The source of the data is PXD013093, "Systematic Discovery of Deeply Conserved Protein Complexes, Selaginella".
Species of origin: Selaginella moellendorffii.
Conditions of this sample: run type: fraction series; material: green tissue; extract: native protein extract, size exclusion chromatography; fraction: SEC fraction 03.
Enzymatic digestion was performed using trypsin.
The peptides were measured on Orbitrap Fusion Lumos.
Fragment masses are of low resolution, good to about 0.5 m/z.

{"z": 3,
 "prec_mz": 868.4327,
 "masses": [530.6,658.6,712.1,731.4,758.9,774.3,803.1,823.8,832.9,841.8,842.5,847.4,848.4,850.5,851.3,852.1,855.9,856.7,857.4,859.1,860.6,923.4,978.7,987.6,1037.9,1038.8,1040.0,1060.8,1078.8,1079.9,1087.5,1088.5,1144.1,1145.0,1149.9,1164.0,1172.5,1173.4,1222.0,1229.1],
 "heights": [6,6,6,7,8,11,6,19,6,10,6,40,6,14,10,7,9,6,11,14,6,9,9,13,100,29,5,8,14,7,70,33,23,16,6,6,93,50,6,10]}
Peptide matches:
1. M(+15.99)LGLVTQQAVYHWSIEGDSEPVK (99%)
Calculated monoisotopic mass: 2602.2737 Da
Mass error: +1.0 ppm
Bond coverage: 10 of 22
From protein: Clathrin heavy chain (SELMODRAFT_157554, D8SQW2)
Stretches of unproven order: M1-L2, L4-V5, Y11-I15, G17-K23
Peak labels:
- y17^3+, 658.6
- y7, 731.4
- y13^2+, 774.3
- y14^2+, 823.8
- y8-H2O, 842.5
- y15^2+, 859.1
- y8, 860.6
- y16^2+, 923.4
- y18^2+, 1037.9
- y20^2+, 1144.1
- y21^2+, 1172.5
- b22^2+ or y22^2+, 1229.1